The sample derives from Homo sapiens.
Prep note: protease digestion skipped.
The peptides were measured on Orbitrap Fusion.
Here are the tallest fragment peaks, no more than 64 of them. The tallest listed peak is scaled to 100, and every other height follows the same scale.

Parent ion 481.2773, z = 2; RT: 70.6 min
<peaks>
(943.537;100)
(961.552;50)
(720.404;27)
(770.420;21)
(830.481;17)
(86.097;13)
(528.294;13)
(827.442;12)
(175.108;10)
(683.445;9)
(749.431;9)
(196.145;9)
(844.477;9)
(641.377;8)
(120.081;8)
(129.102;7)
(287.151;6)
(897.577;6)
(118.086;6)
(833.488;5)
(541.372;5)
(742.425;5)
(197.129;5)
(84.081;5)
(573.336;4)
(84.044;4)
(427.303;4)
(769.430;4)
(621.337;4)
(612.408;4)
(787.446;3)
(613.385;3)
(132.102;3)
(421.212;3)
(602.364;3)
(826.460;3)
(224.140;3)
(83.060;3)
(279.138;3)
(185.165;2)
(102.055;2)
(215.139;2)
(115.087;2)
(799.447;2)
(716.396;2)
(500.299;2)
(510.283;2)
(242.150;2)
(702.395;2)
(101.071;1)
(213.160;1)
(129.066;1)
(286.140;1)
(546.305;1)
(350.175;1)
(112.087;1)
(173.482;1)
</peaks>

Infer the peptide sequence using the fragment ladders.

Precursor (2+) at m/z 481.2773: neutral mass 960.540 Da.

The y series goes from the C-terminus, and its starting value is water plus a proton (19.018):
y1 118.086: +99.068 = V
y2 175.108: +57.022 = G
y? 573.336: +398.228 = an unassigned stretch
y? 720.404: +147.068 = F
y? 833.488: +113.084 = L/I
MH+ exceeds the last y ion by 128.06, corresponding to Q

b ladder, starting at 1.007 for a proton, read from the N-terminus:
b2 242.150: +241.143 = a gap that could be L/I + Q
b? 787.446: +545.296 = an unassigned stretch
Mass difference, last b ion to MH+ minus H2O: 156.09 = a gap that could be R, or G + V

So far the sequence reads QLF<gap 398.228>GV, with masses in place of the unread parts. Mass does not tell L from I, so L stands for either.

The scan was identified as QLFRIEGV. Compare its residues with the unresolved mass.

The gap of 398.228 is RIE, calculated 398.228.
Calculated mass 960.539 Da; observed 960.540 Da.

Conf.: almost certain, 99%
Peak labels:
parent+	961.552
y6+	720.404
b6-NH3+	770.420
imm(L/I)	86.097
b4-NH3+	528.294
b7-NH3+	827.442
y2+	175.108
b5-NH3+	641.377
imm(F)	120.081
y1+	118.086
y7+	833.488
y5+	573.336
imm(E-H2O)	84.044
b6-H2O+	769.430
b6+	787.446
b7-H2O+	826.460
b2-H2O+	224.140
imm(E)	102.055
b2+	242.150
y6-H2O+	702.395
a1+	101.071
y3-H2O+	286.140
int FRIE	546.305
imm(R-NH3)	112.087
Probable co-eluting peptide: KLSLVAAM(ox)L/2 at m/z 481.29, with y1+ 132.102, y2+ 279.138, y3+ 350.175, y4+ 421.212, b5+ 541.372, b6+ 612.408, b7+ 683.445, b8+ 830.481